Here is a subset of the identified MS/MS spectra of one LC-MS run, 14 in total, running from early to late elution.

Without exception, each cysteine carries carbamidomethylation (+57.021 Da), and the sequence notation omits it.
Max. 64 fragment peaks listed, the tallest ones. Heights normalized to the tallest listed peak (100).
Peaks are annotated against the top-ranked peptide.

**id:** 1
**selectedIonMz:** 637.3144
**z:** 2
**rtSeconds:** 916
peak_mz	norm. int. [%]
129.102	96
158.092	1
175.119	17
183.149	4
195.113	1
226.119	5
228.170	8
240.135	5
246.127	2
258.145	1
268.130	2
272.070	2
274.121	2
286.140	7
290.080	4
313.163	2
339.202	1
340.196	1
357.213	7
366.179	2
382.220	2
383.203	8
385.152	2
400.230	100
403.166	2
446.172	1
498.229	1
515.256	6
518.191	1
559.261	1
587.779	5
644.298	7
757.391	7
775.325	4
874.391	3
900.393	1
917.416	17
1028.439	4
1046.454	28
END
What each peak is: [(400.230, "y3+"), (1046.454, "y8+"), (917.416, "y7+"), (175.119, "y1+"), (383.203, "y3-NH3+"), (228.170, "b2+"), (644.298, "y5+"), (757.391, "y6+"), (357.213, "b3+"), (515.256, "y4+"), (587.779, "y9++"), (226.119, "int PQ"), (240.135, "int KE-H2O"), (1028.439, "y8-H2O+"), (290.080, "int EC"), (874.391, "b7+"), (272.070, "int EC-H2O"), (385.152, "int ECL-H2O"), (246.127, "int CL-CO"), (382.220, "y3-H2O+"), (274.121, "int CL"), (403.166, "int ECL"), (158.092, "y1-NH3+"), (518.191, "int CLED"), (900.393, "y7-NH3+"), (258.145, "int KE"), (498.229, "y4-NH3+"), (339.202, "b3-H2O+")]
Candidates: {"VKECLEDPQR": "near certain"}
Neutral mass: 1272.614 Da

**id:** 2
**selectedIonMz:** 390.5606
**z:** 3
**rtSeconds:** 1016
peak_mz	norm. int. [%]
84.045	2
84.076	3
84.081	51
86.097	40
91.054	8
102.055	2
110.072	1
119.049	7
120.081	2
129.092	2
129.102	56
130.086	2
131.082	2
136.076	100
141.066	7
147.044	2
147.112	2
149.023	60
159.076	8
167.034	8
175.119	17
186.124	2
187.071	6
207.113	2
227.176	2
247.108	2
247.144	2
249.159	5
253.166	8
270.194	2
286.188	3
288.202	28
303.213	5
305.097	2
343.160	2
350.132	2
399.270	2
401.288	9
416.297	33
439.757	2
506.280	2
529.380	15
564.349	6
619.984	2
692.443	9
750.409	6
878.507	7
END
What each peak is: [(136.076, "imm. Y"), (129.102, "y1-H2O+"), (84.081, "imm. K-NH3"), (86.097, "imm. L/I"), (416.297, "y3+"), (529.380, "y4+"), (692.443, "y5+"), (159.076, "int GE-CO"), (878.507, "y7+"), (187.071, "int GE"), (303.213, "y2+"), (286.188, "y2-NH3+"), (350.132, "int GEY"), (399.270, "y3-NH3+"), (102.055, "imm. E"), (147.112, "y1+"), (186.124, "int KG"), (439.757, "y7++"), (84.045, "imm. E-H2O"), (130.086, "y1-NH3+"), (227.176, "int IL")]
Candidates: {"YKGEYILRK": "near certain"}
Neutral mass: 1168.660 Da

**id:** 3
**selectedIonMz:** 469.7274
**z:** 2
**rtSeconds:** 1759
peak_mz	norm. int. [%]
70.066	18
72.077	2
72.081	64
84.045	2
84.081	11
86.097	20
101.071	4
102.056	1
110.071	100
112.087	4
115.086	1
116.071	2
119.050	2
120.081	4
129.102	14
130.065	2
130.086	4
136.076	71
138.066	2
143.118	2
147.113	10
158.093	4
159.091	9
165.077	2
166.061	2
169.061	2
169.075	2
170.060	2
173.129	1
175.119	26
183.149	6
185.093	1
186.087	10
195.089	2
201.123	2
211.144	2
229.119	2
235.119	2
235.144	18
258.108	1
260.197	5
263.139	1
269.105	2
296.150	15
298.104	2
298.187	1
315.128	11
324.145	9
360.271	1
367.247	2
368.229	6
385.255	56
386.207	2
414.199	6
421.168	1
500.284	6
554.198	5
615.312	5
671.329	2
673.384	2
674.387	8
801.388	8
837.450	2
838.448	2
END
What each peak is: [(110.071, "imm. H"), (385.255, "y3+"), (175.119, "y1+"), (86.097, "imm. L/I"), (70.066, "imm. P"), (296.150, "a2+"), (159.091, "imm. W"), (324.145, "b2+"), (801.388, "y6+"), (368.229, "y3-NH3+"), (183.149, "int PI-CO"), (500.284, "y4+"), (554.198, "b4+"), (615.312, "y5+"), (158.093, "y1-NH3+"), (112.087, "imm. R-NH3"), (211.144, "int PI"), (367.247, "y3-H2O+")]
Candidates: {"HWDDPIR": "near certain"}
Neutral mass: 937.440 Da

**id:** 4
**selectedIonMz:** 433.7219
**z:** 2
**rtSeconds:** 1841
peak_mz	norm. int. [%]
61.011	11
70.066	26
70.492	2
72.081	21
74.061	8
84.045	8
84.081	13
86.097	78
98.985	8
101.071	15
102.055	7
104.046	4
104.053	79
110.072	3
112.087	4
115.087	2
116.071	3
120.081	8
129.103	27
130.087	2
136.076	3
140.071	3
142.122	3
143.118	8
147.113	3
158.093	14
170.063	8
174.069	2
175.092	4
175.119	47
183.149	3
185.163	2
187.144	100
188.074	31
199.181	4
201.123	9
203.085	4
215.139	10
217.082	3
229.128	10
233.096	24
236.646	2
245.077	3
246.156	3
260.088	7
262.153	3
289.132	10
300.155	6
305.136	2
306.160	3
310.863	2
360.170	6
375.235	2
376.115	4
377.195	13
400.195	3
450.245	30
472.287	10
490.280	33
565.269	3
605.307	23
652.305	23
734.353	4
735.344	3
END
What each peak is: [(187.144, "a2+"), (86.097, "imm. L/I"), (175.119, "y1+"), (450.245, "y4+"), (652.305, "y6+"), (158.093, "y1-NH3+"), (229.128, "y2-NH3+"), (215.139, "b2+"), (201.123, "int LS"), (120.081, "imm. F"), (74.061, "a1+"), (260.088, "int SDG"), (112.087, "imm. R-NH3"), (565.269, "y5+"), (246.156, "y2+")]
Candidates: {"TLSDGFAR": "near certain"}
Neutral mass: 865.429 Da
Likely co-fragmented peptide: MEDIAMR (2+, m/z 433.20): y2+ 306.160, b3+ 376.115, y3+ 377.195, y4+ 490.280, y5+ 605.307, y6+ 734.353

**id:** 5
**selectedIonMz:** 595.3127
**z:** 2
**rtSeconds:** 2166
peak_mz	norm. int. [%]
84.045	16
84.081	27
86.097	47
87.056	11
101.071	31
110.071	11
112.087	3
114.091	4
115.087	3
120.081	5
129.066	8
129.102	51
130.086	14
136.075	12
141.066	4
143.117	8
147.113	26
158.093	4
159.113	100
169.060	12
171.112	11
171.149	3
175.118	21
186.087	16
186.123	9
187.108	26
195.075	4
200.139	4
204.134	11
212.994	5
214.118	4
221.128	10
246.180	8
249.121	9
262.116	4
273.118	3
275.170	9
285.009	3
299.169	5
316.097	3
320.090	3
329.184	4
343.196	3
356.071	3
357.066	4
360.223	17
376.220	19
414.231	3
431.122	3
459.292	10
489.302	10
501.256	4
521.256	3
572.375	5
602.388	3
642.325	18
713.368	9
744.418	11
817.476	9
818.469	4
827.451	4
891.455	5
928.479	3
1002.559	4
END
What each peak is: [(129.102, "y1-H2O+"), (86.097, "imm. L/I"), (101.071, "imm. Q"), (84.081, "imm. K-NH3"), (147.113, "y1+"), (360.223, "y3+"), (84.045, "imm. Q-NH3"), (130.086, "y1-NH3+"), (171.112, "b2+"), (744.418, "y7+"), (87.056, "imm. N"), (459.292, "y4+"), (143.117, "a2+"), (246.180, "y2+"), (572.375, "y5+"), (299.169, "b3+"), (891.455, "y8+"), (501.256, "y9-H2O++"), (343.196, "y3-NH3+"), (320.090, "int M(ox)GD")]
Candidates: {"LGQM(ox)GDIVNVK": "very likely"}
Neutral mass: 1188.611 Da

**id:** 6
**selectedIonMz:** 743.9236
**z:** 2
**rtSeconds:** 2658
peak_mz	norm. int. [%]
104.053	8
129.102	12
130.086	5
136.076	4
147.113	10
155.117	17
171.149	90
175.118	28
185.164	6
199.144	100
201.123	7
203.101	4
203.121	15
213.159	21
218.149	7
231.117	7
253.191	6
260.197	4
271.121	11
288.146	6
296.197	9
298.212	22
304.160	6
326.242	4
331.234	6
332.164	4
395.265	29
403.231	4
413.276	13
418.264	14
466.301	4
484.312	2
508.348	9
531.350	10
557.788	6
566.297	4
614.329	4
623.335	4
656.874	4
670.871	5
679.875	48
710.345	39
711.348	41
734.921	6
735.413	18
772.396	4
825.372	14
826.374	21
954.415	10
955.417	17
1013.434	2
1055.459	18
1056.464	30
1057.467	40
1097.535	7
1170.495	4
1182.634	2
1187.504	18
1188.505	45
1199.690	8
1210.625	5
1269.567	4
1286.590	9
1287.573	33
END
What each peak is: [(735.413, "prec-NH3++"), (129.102, "y1-H2O+"), (271.121, "b2-NH3+"), (147.113, "y1+"), (1199.690, "y10+"), (104.053, "imm. M"), (1097.535, "b9-NH3+"), (557.788, "b9++"), (288.146, "b2+"), (734.921, "prec-H2O++"), (1210.625, "b10-NH3+"), (670.871, "b11++"), (130.086, "y1-NH3+"), (260.197, "y2+"), (614.329, "b10++"), (772.396, "b6+"), (484.312, "y4-H2O+")]
Candidates: {"MRLEIERGELLK": "very likely"}
Neutral mass: 1485.833 Da

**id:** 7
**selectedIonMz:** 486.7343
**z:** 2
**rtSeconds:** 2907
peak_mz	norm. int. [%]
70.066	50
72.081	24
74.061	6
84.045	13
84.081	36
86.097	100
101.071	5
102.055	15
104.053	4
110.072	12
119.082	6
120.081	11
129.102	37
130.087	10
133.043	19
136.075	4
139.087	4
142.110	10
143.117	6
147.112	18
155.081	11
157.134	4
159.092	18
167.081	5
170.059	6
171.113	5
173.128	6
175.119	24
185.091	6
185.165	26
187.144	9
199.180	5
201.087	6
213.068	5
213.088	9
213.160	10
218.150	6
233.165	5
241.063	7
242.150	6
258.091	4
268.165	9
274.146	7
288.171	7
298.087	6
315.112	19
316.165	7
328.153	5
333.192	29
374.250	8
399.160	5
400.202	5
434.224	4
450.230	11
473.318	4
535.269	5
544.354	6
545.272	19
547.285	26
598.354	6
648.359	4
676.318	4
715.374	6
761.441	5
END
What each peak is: [(86.097, "imm. L/I"), (70.066, "imm. P"), (129.102, "y1-H2O+"), (84.081, "imm. K-NH3"), (333.192, "y2+"), (545.272, "y4+"), (315.112, "b3+"), (133.043, "a1+"), (147.112, "y1+"), (159.092, "imm. W"), (130.087, "y1-NH3+"), (268.165, "int PGL"), (316.165, "y2-NH3+"), (715.374, "y6+"), (258.091, "b2+")]
Candidates: {"CPGLPDWK": "near certain"}
Neutral mass: 971.454 Da

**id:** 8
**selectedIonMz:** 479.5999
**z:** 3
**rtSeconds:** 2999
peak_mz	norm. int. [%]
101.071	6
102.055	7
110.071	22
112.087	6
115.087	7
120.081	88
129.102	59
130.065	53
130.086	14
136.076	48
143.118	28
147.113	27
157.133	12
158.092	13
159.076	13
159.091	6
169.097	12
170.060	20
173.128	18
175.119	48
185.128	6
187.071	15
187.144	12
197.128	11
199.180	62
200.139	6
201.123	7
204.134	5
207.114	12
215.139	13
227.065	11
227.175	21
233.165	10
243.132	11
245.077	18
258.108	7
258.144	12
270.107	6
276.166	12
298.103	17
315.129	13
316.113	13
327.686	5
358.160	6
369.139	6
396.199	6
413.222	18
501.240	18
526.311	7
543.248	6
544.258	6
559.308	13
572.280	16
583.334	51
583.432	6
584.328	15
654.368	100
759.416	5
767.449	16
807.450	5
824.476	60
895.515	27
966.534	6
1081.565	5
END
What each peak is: [(654.368, "y6+"), (199.180, "a2+"), (824.476, "y8+"), (583.334, "y5+"), (175.119, "y1+"), (895.515, "y9+"), (110.071, "imm. H"), (227.175, "b2+"), (245.077, "int ED"), (413.222, "y3+"), (298.103, "int EDA-H2O"), (767.449, "y7+"), (187.071, "int DA"), (215.139, "int LE-CO"), (159.076, "int DA-CO"), (315.129, "int DAAG"), (316.113, "int EDA"), (158.092, "y1-NH3+"), (157.133, "int IA-CO"), (276.166, "y2+"), (207.114, "y3++"), (227.065, "int ED-H2O"), (243.132, "int LE"), (258.108, "int DAA"), (102.055, "imm. E"), (526.311, "y4+"), (112.087, "imm. R-NH3"), (396.199, "y3-NH3+"), (358.160, "int LED"), (185.128, "int IA"), (966.534, "y10+"), (1081.565, "y11+"), (327.686, "y6++"), (807.450, "y8-NH3+")]
Candidates: {"ILEDAAGIAGLHTR": "near certain"}
Neutral mass: 1435.778 Da

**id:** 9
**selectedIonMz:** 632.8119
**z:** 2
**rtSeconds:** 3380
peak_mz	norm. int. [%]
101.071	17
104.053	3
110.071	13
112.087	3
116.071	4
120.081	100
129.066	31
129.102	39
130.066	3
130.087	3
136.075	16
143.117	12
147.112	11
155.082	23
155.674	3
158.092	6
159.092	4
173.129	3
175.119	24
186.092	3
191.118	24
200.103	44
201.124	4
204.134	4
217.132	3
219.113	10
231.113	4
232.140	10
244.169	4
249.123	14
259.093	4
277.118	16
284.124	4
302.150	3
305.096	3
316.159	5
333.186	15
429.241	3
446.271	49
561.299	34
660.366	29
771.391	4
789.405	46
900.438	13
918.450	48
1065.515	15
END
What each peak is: [(120.081, "imm. F"), (918.450, "y8+"), (789.405, "y7+"), (200.103, "b3+"), (129.066, "b2+"), (660.366, "y6+"), (175.119, "y1+"), (191.118, "int AF-CO"), (101.071, "a2+"), (277.118, "int FE"), (1065.515, "y9+"), (249.123, "int FE-CO"), (900.438, "y8-H2O+"), (219.113, "int AF"), (232.140, "y2+"), (158.092, "y1-NH3+"), (201.124, "int LS"), (259.093, "int EE"), (771.391, "y7-H2O+"), (173.129, "int LS-CO"), (112.087, "imm. R-NH3")]
Candidates: {"GAAFEEIDLSGR": "near certain"}
Neutral mass: 1263.609 Da

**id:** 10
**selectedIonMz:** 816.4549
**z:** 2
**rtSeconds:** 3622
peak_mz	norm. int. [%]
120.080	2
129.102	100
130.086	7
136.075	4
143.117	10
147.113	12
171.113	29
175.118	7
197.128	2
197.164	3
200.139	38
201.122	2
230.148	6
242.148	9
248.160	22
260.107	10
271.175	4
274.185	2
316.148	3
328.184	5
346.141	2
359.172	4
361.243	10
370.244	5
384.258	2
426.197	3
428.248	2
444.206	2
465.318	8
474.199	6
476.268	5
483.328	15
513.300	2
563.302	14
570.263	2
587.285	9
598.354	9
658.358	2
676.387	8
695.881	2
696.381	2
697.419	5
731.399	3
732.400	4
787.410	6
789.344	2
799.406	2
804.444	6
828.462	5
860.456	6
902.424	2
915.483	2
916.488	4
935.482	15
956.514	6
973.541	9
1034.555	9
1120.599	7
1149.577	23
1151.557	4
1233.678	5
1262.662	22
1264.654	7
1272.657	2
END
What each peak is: [(129.102, "y1-H2O+"), (200.139, "int AK"), (171.113, "b2+"), (1149.577, "y10+"), (248.160, "y2+"), (1262.662, "y11+"), (935.482, "y8+"), (483.328, "b5+"), (563.302, "y5+"), (147.113, "y1+"), (143.117, "a2+"), (260.107, "int MQ"), (361.243, "y3+"), (598.354, "b6+"), (1034.555, "y9+"), (242.148, "b3+"), (676.387, "y6+"), (465.318, "b5-H2O+"), (130.086, "y1-NH3+"), (230.148, "y2-H2O+"), (474.199, "int DVMQ"), (804.444, "y7+"), (787.410, "y7-NH3+"), (956.514, "b9+"), (828.462, "b8+"), (476.268, "y4+"), (697.419, "b7+"), (328.184, "int LDV"), (370.244, "b4+"), (271.175, "int AAK"), (359.172, "int VMQ"), (316.148, "int ISD"), (731.399, "y13++"), (201.122, "int IS"), (696.381, "y12++ isotope"), (384.258, "int AAKL"), (444.206, "int QISD"), (428.248, "int AKLD"), (346.141, "int DVM"), (695.881, "y12++")]
Candidates: {"VAAKLDVMQISDITK": "near certain"}
Neutral mass: 1630.895 Da

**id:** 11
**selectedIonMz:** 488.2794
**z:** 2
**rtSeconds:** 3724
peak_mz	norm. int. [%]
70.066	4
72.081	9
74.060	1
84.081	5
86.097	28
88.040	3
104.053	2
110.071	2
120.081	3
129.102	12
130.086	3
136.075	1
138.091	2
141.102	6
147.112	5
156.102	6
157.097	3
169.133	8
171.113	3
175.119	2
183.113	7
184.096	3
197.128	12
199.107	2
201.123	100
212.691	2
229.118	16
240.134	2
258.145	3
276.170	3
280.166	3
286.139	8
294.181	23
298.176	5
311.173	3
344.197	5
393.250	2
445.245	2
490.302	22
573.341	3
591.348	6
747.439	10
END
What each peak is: [(201.123, "a2+"), (86.097, "imm. L/I"), (294.181, "y2+"), (490.302, "y4+"), (229.118, "b2+"), (129.102, "y1-H2O+"), (197.128, "int PV"), (747.439, "y7+"), (72.081, "imm. V"), (169.133, "int PV-CO"), (286.139, "b3+"), (591.348, "y5+"), (147.112, "y1+"), (298.176, "int VTP"), (344.197, "int PVF"), (84.081, "imm. K-NH3"), (70.066, "imm. P"), (276.170, "y2-H2O+"), (157.097, "int GV"), (280.166, "int VTP-H2O"), (120.081, "imm. F"), (573.341, "y5-H2O+"), (88.040, "a1+"), (130.086, "y1-NH3+"), (171.113, "int LG"), (258.145, "a3+"), (393.250, "y3+"), (199.107, "int TP"), (445.245, "int TPVF"), (74.060, "imm. T")]
Candidates: {"DLGVTPVFK": "near certain"}
Neutral mass: 974.544 Da

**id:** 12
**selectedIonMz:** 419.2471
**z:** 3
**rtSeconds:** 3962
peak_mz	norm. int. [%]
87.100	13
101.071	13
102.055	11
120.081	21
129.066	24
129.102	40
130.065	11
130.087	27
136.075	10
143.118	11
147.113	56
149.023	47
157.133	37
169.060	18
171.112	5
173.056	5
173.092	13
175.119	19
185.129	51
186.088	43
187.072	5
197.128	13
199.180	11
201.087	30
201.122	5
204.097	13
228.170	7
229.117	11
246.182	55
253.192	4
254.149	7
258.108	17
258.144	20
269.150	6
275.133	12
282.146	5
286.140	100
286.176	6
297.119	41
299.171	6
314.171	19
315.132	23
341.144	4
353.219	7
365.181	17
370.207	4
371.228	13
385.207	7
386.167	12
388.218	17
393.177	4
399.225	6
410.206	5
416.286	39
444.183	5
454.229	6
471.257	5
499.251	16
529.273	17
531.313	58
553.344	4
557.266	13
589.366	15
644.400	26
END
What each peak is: [(286.140, "int IDG"), (531.313, "y5+"), (147.113, "y1+"), (246.182, "y2+"), (185.129, "b2+"), (297.119, "int EGQ-H2O"), (129.102, "y1-H2O+"), (416.286, "y4+"), (157.133, "a2+"), (130.087, "y1-NH3+"), (644.400, "y6+"), (315.132, "int EGQ"), (314.171, "b3+"), (258.108, "int AEG"), (499.251, "b5+"), (101.071, "imm. Q"), (386.167, "int AEGQ"), (102.055, "imm. E"), (385.207, "int DGLV"), (228.170, "y2-H2O+"), (299.171, "int GQI"), (286.176, "a3+"), (399.225, "int IIDG"), (471.257, "a5+")]
Candidates: {"LAEGQIIDGLVK": "near certain"}
Neutral mass: 1254.719 Da

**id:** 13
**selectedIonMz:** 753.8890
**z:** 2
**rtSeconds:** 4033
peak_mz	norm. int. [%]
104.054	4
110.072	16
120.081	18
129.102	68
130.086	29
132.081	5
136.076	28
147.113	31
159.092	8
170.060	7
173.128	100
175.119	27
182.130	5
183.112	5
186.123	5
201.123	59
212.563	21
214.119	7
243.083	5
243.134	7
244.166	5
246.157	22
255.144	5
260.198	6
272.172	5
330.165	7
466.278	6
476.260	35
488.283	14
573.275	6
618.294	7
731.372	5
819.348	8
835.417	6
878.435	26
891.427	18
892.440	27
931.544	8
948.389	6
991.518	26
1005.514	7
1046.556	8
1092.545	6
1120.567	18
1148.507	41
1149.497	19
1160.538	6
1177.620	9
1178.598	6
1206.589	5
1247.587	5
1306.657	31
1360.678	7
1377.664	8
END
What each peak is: [(173.128, "a2+"), (129.102, "y1-H2O+"), (201.123, "b2+"), (1148.507, "b10+"), (1306.657, "y11+"), (147.113, "y1+"), (130.086, "y1-NH3+"), (1177.620, "y10+"), (931.544, "y8+"), (1046.556, "y9+"), (330.165, "b3+"), (243.134, "int LE"), (1360.678, "b12+"), (466.278, "y8++"), (260.198, "y2+"), (1247.587, "b11+"), (183.112, "b2-H2O+"), (104.054, "imm. M")]
Candidates: {"SLEMDIMRGDVLK": "near certain"}
Neutral mass: 1505.763 Da
Likely co-fragmented peptide: KAWEIFQDIEAR (2+, m/z 753.39): y1+ 175.119, y2+ 246.157, y4+ 488.283, y6+ 731.372, y7+ 878.435, y9+ 1120.567

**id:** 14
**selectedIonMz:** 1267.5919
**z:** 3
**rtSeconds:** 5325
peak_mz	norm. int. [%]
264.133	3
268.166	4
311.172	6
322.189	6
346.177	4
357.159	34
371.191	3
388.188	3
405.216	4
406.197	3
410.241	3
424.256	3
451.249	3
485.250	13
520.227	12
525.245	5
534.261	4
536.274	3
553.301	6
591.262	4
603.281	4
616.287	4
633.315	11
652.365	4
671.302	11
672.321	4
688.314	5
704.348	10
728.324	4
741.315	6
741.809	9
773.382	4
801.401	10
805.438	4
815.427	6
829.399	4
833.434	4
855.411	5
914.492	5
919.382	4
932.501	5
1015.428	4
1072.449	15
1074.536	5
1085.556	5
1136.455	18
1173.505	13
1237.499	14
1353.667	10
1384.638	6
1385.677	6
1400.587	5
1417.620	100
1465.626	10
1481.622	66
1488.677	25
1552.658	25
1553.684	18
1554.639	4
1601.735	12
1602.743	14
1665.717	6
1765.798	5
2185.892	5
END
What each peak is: [(1417.620, "y12-CH4SO+"), (1481.622, "y12+"), (357.159, "int PMQ"), (1552.658, "y13+"), (1136.455, "y9+"), (1072.449, "y9-CH4SO+"), (1237.499, "y10+"), (1602.743, "y14-CH4SO+ isotope"), (485.250, "y3+"), (1173.505, "y10-CH4SO+"), (1601.735, "y14-CH4SO+"), (671.302, "y5+"), (704.348, "int PMQYLA"), (815.427, "b8-H2O+"), (741.315, "y12++"), (322.189, "y2+"), (1665.717, "y14+"), (914.492, "b9-H2O+"), (525.245, "int PAPMQ"), (932.501, "b9+"), (688.314, "int PAPMQY"), (405.216, "int QYL"), (534.261, "b5+"), (1015.428, "y8-CH4SO+"), (833.434, "b8+"), (919.382, "y7+"), (346.177, "int PFT"), (603.281, "b6-H2O+"), (388.188, "int LEY-H2O"), (406.197, "int LEY"), (371.191, "b4+")]
Candidates: {"GALEYSIVVAATASDPAPMQYLAPFTGCTM(ox)GEYFR": "very likely"}
Neutral mass: 3799.754 Da

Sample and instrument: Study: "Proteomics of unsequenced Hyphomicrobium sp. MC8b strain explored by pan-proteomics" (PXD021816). organism=Hyphomicrobium sp. MC8b. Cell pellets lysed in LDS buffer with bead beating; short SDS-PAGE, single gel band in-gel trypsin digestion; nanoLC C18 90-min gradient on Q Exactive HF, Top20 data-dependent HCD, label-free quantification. Sample conditions: strain: MC8b; material: cells; medium: mineral minimal medium; time: exponential phase; genome: PRJEB40967. Protease used: trypsin. The measurements were made on Q Exactive HF.